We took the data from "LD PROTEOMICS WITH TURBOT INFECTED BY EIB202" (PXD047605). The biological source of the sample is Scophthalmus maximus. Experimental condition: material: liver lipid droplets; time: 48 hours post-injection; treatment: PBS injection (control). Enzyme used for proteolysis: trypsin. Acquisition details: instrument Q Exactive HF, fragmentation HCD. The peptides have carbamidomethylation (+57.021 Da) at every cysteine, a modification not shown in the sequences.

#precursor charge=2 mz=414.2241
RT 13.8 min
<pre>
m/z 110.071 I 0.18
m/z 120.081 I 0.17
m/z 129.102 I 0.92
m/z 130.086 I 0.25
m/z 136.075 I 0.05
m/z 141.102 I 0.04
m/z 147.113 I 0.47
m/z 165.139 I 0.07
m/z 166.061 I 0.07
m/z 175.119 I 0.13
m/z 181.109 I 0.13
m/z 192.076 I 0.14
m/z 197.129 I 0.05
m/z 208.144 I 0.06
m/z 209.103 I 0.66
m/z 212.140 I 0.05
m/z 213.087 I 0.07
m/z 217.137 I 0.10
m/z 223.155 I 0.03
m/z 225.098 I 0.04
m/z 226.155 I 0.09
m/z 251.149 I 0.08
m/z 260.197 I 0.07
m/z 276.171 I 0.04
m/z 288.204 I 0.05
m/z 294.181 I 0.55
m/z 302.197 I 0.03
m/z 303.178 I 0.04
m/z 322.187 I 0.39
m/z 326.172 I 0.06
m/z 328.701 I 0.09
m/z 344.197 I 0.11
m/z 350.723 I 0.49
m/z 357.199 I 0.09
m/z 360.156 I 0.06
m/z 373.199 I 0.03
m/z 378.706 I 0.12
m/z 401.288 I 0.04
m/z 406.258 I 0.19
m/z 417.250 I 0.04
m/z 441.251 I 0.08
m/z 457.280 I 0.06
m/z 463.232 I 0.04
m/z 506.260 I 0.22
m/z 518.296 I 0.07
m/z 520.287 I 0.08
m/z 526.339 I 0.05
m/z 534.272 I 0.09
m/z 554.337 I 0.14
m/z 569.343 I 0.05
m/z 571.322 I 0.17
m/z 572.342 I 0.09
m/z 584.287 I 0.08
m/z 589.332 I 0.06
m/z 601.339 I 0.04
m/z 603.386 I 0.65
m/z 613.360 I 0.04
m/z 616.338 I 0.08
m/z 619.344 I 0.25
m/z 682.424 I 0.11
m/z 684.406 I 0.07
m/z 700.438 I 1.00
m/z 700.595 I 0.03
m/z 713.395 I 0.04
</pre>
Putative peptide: AHLPDFK [0.98]
Modifications: none
Chemical formula: C39H58N10O10
Calculated monoisotopic mass: 826.4337 Da
Mass error: -0.1 ppm
Intensity explained: 46%
Cleavages seen: 5 of 6
Precursor neutral mass: 826.434 Da
Peptide ends: one end was not made by the enzyme
Order not fixed by the main ion series: P4-D5
Peaks accounted for: [(147.113, "y1"), (294.181, "y2"), (506.260, "y4"), (619.344, "y5"), (378.706, "y6^2"), (209.103, "b2"), (322.187, "b3"), (129.102, "y1-H2O"), (130.086, "y1-NH3"), (276.171, "y2-H2O"), (601.339, "y5-H2O"), (181.109, "a2"), (326.172, "internal-LPD"), (360.156, "internal-PDF"), (463.232, "internal-HLPD"), (110.071, "H immonium"), (120.081, "F immonium")]